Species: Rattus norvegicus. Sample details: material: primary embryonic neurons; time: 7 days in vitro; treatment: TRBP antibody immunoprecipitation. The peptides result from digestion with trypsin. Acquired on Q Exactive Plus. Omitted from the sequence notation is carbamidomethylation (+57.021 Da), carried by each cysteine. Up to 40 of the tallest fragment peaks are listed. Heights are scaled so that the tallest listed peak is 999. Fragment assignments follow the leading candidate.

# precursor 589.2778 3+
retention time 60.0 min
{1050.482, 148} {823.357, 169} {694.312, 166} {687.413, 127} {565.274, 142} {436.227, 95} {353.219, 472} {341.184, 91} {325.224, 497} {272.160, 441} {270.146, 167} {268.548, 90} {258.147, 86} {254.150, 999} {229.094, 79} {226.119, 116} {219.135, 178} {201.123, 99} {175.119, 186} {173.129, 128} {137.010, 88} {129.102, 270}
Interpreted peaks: 175.12 = y1 +R, 436.23 = y3 +NF, 565.27 = y4 +E, 694.31 = y5 +E, 823.36 = y6 +E, 1050.48 = y8 +NI, 229.09 = b2 +NN
Proposed peptide: NNLDKMNIEEENFR (high, 99%)
Mods: none | Precursor mass error: +0.8 ppm | Explained intensity: 20% | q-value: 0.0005 | Protein: Zinc finger CCCH domain-containing protein 14 (Zc3h14, Q7TMD5) | Residues: 279-292 | Taxon: Rattus norvegicus | Observed mass: 1764.812 Da | Order taken from the database: L3-M6, N7-I8, N12-F13